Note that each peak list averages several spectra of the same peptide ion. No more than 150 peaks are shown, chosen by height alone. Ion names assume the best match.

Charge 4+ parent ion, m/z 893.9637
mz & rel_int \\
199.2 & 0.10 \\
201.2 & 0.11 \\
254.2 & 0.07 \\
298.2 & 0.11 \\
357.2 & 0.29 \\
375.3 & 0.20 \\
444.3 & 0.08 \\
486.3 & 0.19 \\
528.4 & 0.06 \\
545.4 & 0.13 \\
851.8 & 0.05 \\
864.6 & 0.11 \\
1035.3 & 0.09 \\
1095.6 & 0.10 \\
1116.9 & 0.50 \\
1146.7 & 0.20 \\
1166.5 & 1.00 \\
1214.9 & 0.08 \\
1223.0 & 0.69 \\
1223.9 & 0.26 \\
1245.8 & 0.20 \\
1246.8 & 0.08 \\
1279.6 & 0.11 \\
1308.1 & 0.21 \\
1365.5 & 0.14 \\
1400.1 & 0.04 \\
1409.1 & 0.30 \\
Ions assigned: 864.6 y(8), 1116.9 y(20)^2+, 1166.5 y(21)^2+, 1223.0 y(22)^2+, 1279.6 y(23)^2+, 1308.1 y(24)^2+, 1365.5 y(25)^2+, 1409.1 y(26)^2+, 375.3 b(4), 545.4 b(6), 357.2 b(4)-18, 528.4 b(6)-17
Sequence: SADTVAVISDGLIVESGTHDELLDRDGIYTALVK [90%]
Modified residues: none
Formula: C155H254N40O56
Intensity explained: 68%
Bonds covered: 10 of 33
Residues whose order the peaks leave open: S1-T4, V5-A6, V7-I8, E15-D26, G27-K34

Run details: The specimen is from Zea mays. Fragmentation method: HCD. Low-resolution MS/MS; allow 0.5 m/z on fragment masses.